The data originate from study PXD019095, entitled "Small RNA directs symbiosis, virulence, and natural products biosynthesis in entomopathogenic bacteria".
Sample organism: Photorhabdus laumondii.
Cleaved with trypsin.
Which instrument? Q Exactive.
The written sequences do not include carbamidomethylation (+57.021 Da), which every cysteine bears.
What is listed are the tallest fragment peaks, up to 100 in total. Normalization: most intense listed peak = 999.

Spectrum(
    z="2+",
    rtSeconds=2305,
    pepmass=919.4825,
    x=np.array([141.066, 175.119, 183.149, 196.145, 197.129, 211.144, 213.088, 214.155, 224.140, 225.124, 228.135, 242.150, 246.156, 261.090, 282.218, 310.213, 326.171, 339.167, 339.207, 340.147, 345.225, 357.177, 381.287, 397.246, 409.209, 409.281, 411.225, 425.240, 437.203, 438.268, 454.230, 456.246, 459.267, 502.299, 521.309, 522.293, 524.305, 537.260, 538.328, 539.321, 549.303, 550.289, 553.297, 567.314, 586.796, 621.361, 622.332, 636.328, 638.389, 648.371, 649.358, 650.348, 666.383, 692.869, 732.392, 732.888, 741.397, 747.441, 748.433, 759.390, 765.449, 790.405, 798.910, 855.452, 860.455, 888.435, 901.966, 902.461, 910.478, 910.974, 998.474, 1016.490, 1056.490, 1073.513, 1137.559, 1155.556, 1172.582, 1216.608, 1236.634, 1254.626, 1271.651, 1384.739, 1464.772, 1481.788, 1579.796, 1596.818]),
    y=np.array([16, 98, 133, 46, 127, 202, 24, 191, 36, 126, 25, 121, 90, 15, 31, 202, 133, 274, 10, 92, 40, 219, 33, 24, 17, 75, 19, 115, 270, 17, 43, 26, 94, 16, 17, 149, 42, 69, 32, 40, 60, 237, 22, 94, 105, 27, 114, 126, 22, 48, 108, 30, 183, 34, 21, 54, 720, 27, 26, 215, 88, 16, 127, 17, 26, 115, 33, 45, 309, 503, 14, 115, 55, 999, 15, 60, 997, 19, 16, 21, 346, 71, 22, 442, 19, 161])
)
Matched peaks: 1073.513: y_9, 1172.582: y_10, 741.397: y_13++, 910.974: p-NH3++, 1481.788: y_13, 1271.651: y_11, 910.478: p-H2O++, 339.167: b_3-H2O, 437.203: b_4-NH3, 550.289: b_5-NH3, 357.177: b_3, 759.390: y_6, 211.144: int. PL, 310.213: int. PLV, 214.155: a_2, 666.383: b_6, 1596.818: y_14, 183.149: int. PL-CO, 326.171: int. LDP, 798.910: y_14++, 225.124: b_2-NH3, 636.328: y_11++, 242.150: b_2, 425.240: int. DPLV, 888.435: y_7, 1016.490: y_8, 622.332: y_5, 649.358: b_6-NH3, 586.796: y_10++, 175.119: y_1, 567.314: b_5, 459.267: y_4, 340.147: b_3-NH3, 246.156: y_2, 765.449: b_7, 409.281: int. PLVV, 1384.739: y_12, 537.260: y_9++, 549.303: b_5-H2O, 1155.556: y_10-NH3, 1056.490: y_9-NH3, 732.888: y_13-NH3++, 648.371: b_6-H2O, 454.230: b_4, 539.321: a_5, 345.225: y_3, 224.140: b_2-H2O, 692.869: y_12++, 747.441: b_7-H2O, 748.433: b_7-H2O isotope, 213.088: int. DP, 638.389: a_6, 1464.772: y_13-NH3, 732.392: y_13-H2O++, 1254.626: y_11-NH3, 1579.796: y_14-NH3, 855.452: y_15++, 790.405: y_14-NH3++, 998.474: y_8-H2O
Proposed sequence: QLDPLVVGQEHYNVAR
How sure: high, 99%
Monoisotopic mass: 1836.9482 Da
Explained intensity: 91%
Bonds covered: 15 of 15
From protein: ATP synthase subunit beta (atpD, Q7NA94)
Position in protein: 344-359
Organism: Photorhabdus laumondii
Residues whose order the peaks leave open: none